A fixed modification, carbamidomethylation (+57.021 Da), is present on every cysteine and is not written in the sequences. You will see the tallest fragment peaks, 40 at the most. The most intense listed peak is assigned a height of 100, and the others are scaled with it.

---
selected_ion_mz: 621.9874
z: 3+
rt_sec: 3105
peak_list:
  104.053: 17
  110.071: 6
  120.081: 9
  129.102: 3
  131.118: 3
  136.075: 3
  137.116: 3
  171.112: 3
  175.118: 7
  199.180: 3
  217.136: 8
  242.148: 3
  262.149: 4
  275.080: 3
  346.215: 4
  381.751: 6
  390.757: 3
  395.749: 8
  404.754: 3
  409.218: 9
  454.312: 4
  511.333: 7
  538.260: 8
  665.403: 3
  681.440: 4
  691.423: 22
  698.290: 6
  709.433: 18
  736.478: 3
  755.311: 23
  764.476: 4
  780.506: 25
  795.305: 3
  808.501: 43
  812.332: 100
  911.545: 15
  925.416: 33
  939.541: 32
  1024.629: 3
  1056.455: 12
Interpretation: ARLLGPTVMLGGCEFSR, probability 99%
Chemical formula: C80H134N24O23S2 | Intensity explained: 89% | Bonds covered: 12 of 16 | Precursor neutral mass: 1862.940 Da | Order not fixed by the main ion series: A1-L4, P6-T7
Peaks accounted for: y7 (812.332), b8 (808.501), y8 (925.416), b9 (939.541), a8 (780.506), y6 (755.311), b7-H2O (691.423), b7 (709.433), M immonium (104.053), a9 (911.545), y9 (1056.455), y3 (409.218), F immonium (120.081), b8-H2O++ (395.749), y4 (538.260), b5 (511.333), y1 (175.118), y5 (698.290), b7-H2O++ (346.215), y2 (262.149), b4 (454.312), a7 (681.440), int LG (171.112), b8++ (404.754), y7-NH3 (795.305), int GGC (275.080)

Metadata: Derived from Homo sapiens. Experimental condition: strain: HEK293; material: cells; extract: total proteome; method: SILAC labelling; fraction: 12. The protease here was trypsin. How were the ions fragmented? By HCD.